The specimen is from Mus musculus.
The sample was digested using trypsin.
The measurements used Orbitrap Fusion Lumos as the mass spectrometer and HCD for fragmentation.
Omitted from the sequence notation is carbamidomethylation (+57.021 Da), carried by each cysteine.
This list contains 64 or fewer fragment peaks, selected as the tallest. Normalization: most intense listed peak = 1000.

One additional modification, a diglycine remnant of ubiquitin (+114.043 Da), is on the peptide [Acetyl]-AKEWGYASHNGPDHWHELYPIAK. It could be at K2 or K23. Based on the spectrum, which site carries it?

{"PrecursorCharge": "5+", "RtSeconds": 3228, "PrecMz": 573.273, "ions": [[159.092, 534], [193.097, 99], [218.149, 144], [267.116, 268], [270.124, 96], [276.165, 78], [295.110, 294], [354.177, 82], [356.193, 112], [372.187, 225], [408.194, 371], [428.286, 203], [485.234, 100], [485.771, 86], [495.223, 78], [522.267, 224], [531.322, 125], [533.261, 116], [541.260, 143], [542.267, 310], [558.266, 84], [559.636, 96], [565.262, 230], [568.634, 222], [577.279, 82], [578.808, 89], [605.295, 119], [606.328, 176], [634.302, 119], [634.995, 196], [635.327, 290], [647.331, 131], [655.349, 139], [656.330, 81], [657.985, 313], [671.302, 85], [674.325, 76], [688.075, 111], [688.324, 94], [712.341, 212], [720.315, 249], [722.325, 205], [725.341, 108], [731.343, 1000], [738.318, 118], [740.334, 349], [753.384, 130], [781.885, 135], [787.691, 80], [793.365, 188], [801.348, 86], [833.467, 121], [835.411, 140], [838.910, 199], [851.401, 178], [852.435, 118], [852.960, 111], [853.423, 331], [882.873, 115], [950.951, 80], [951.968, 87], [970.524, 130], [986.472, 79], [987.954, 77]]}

The fragment evidence, y17³⁺ at 657.985, b17³⁺ at 720.315 and y19³⁺ at 731.343, agrees with K2 but not with K23. Modified at K2: [Acetyl]-AK[GG]EWGYASHNGPDHWHELYPIAK.

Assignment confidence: 0.99
Ion assignments: {"Imm-W": 159.09, "y2": 218.15, "internal K[GG]E-H2O": 354.18, "b2": 356.19, "internal K[GG]E": 372.19, "y4": 428.29, "b3": 485.23, "y8²⁺": 485.77, "internal K[GG]EW": 558.27, "y9²⁺": 578.81, "y15³⁺": 605.30, "y16³⁺": 634.30, "y10²⁺": 647.33, "y17³⁺": 657.99, "b4": 671.30, "y18³⁺": 712.34, "b17³⁺": 720.32, "y19³⁺": 731.34, "y12²⁺": 753.38, "y13²⁺": 781.89, "y20³⁺": 793.37, "y7": 833.47, "y14²⁺": 838.91, "y16²⁺": 950.95, "y8": 970.52, "y17²⁺": 986.47}